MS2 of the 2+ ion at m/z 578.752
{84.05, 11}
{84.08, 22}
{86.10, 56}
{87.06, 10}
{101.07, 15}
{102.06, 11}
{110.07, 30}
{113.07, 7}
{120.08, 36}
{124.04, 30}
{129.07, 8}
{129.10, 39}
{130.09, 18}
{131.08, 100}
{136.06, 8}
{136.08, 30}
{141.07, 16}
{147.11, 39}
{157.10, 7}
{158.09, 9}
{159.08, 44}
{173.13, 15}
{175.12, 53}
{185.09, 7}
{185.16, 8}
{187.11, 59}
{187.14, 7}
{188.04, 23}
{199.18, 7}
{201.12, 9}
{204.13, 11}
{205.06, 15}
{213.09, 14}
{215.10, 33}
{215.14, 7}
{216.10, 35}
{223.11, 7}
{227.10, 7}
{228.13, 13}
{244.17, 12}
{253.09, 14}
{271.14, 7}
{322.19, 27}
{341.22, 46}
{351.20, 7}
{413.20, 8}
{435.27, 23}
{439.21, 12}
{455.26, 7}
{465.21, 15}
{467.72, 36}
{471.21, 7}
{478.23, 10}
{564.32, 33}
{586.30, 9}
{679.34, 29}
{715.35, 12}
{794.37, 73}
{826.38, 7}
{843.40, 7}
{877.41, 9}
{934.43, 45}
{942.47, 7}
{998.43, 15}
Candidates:
1. SAGM(ox)DDELFR (confidence 99%)
Elemental formula: C47H73N13O19S
Intensity explained: 50%
Cleavages seen: 8 of 9
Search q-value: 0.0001
Source protein: Secretory carrier-associated membrane protein (scm-1, G5EED5)
Protein positions: 64-73
Peak assignments:
ion	m/z
a2+	131.08
y6+	794.37
imm L/I	86.10
y1+	175.12
y8-CH4SO+	934.43
b2+	159.08
imm F	120.08
b3+	216.10
y4+	564.32
y5+	679.34
y2+	322.19
y3+	435.27
b2-H2O+	141.07
internal GM(ox)	205.06
y8+	998.43
internal AG-CO	101.07
y7-CH4SO++	439.21
imm E	102.06
imm E-H2O	84.05
y7-CH4SO+	877.41
y1-NH3+	158.09
internal AG	129.07
y7++	471.21

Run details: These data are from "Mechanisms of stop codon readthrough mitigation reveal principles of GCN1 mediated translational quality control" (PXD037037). The study's record names Caenorhabditis elegans and Homo sapiens. The proteins had been digested by trypsin. These are HCD spectra acquired on Q Exactive HF.